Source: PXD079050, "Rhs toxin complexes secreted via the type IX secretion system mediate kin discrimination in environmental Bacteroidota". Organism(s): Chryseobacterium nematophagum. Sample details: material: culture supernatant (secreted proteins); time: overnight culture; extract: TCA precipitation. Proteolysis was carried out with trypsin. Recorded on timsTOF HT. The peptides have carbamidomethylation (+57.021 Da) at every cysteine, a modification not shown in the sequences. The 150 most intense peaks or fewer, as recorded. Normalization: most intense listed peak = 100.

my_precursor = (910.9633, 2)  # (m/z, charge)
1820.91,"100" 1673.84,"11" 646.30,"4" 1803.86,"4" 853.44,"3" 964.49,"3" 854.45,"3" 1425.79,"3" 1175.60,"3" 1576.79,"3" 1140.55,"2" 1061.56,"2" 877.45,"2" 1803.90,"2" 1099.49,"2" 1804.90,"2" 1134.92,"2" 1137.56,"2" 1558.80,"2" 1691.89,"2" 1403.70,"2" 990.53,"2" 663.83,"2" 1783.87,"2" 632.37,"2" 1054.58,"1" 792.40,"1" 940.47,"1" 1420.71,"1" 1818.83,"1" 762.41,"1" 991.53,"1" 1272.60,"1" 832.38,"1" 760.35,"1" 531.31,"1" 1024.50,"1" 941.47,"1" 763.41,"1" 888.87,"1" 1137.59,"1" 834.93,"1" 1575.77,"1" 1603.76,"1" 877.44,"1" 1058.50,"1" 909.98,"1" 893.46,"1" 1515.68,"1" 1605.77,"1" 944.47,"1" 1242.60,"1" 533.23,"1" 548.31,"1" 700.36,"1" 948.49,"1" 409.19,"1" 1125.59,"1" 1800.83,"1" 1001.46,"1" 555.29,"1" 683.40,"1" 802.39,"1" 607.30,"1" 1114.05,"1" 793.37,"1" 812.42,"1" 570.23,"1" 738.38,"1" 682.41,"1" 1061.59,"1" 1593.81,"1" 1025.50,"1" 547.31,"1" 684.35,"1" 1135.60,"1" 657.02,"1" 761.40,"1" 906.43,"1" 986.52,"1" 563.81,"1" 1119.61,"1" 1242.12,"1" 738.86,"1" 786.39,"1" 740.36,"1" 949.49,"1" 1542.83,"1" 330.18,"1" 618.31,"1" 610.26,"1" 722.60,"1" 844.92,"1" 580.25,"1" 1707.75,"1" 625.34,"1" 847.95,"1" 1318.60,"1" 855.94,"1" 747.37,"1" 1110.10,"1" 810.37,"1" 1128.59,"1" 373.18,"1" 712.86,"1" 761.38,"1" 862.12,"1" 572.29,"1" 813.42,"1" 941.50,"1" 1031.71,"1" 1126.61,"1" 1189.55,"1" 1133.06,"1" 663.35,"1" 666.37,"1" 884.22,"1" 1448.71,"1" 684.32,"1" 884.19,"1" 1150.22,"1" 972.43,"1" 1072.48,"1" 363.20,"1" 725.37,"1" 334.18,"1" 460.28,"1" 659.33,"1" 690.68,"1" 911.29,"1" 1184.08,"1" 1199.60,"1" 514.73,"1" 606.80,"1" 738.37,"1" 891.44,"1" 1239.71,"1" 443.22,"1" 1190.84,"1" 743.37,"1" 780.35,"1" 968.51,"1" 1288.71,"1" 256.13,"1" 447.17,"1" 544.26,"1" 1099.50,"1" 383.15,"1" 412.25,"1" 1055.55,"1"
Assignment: FPQCINALNMTALEAK
P(correct): 0.99
Modifications: only the fixed ones
Formula: C79H129N21O24S2
Theoretical neutral mass: 1819.8961 Da
Bonds covered: 13 of 15
Source protein: Class A beta-lactamase-related serine hydrolase (D1632_04135, A0A3M7LGF2)
Protein positions: 387-402
Organism: Chryseobacterium nematophagum
Ion assignments: 373.18 -> b3+, 460.28 -> y4+, 531.31 -> y5+, 632.37 -> y6+, 646.30 -> b5+, 760.35 -> b6+, 877.44 -> y8+, 944.47 -> b8+, 990.53 -> y9+, 991.53 -> y9+ M+1, 1058.50 -> b9+, 1061.56 -> y10+, 1175.60 -> y11+, 1189.55 -> b10+, 1272.60 -> b11-H2O+, 1288.71 -> y12+, 1448.71 -> y13+, 1558.80 -> y14-H2O+, 1575.77 -> a14+, 1576.79 -> y14+, 1603.76 -> b14+, 1673.84 -> y15+, 1820.91 -> parent+